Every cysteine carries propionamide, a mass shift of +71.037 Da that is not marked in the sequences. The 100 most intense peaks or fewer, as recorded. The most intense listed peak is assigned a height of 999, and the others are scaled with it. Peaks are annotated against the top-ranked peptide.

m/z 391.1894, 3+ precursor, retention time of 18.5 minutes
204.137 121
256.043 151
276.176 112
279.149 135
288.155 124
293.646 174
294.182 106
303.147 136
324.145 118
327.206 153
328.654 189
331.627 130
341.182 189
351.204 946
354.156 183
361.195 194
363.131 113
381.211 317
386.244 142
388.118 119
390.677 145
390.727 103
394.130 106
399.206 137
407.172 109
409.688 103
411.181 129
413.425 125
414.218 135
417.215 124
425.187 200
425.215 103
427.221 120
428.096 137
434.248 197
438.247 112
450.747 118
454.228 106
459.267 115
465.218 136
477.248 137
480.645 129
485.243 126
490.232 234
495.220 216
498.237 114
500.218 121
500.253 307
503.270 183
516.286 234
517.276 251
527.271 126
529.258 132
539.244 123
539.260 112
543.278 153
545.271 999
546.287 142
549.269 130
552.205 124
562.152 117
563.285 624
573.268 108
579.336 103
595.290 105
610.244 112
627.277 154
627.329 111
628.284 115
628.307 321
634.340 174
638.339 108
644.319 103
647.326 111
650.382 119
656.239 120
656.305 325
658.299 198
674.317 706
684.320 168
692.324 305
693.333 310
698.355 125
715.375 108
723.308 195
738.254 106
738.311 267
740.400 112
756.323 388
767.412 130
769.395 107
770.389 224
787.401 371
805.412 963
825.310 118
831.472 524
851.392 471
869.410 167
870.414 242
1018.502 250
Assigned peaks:
- 294.182: y2
- 351.204: y3
- 498.237: y4
- 627.277: y5
- 756.323: y6
- 869.410: y7
- 303.147: b2
- 545.271: b4
- 674.317: b5
- 411.181: b6^2
- 563.285: y5-CH4SO
- 610.244: y5-NH3
- 692.324: y6-CH4SO
- 738.311: y6-H2O
- 805.412: y7-CH4SO
- 851.392: y7-H2O
- 399.206: b3-NH3
- 527.271: b4-H2O
- 656.305: b5-H2O
- 328.654: b5-H2O^2
- 517.276: a4
- 628.284: y5 M+1
Best match: CKLEEM[Oxidation]GFK, 99%
Modified residues: oxidation on M6
Precursor mass error: +4.3 ppm
Cleavages seen: 6 of 8
Observed mass: 1170.546 Da
Residues whose order the peaks leave open: C1-K2, F8-K9

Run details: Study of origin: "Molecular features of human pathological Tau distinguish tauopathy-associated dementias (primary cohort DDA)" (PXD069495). This one is from Homo sapiens. Recorded for this sample: material: cerebral cortex; clinical group: Alzheimer disease; extract: sarkosyl-insoluble fraction. Digestion enzyme: trypsin. The measurements were made on timsTOF Pro.